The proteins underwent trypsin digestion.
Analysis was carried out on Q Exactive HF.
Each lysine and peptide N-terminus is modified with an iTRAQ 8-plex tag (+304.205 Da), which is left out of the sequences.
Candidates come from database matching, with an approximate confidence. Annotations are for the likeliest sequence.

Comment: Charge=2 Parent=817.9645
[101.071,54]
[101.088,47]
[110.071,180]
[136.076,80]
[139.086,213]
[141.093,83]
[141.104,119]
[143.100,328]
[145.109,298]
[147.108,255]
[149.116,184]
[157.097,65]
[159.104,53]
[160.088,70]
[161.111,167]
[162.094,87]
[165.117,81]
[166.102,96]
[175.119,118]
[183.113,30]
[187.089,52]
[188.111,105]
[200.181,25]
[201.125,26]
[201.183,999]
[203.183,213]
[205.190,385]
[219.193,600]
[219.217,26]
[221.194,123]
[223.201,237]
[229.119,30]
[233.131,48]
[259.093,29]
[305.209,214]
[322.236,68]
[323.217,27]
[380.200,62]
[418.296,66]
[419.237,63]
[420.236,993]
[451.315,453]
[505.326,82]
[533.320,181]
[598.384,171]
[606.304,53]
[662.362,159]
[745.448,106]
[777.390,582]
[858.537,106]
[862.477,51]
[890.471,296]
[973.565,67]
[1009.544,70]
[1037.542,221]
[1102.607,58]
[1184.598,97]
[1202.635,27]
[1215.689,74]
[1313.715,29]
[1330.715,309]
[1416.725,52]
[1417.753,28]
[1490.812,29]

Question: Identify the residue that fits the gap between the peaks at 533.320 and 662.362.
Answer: The difference is 129.042, which corresponds to glutamate (E), residue mass 129.043.

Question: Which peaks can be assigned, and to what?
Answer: tag ion (305.209), b1 (420.236), y1 (451.315), a2 (505.326), b2 (533.320), y2 (598.384), b3 (662.362), y3 (745.448), b4 (777.390), y4 (858.537), a5 (862.477), b5 (890.471), y5 (973.565), a6 (1009.544), b6 (1037.542), y6 (1102.607), b7 (1184.598), y7 (1215.689)

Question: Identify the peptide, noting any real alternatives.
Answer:
  DIEDLFFK	firm, 99%

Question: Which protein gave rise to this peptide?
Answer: Serine/arginine-rich splicing factor 9 (A0A3Q1GDV9), residues 19 to 26.

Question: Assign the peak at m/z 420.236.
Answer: That peak, m/z 420.236, is b1: the first residue (D), charge 1+.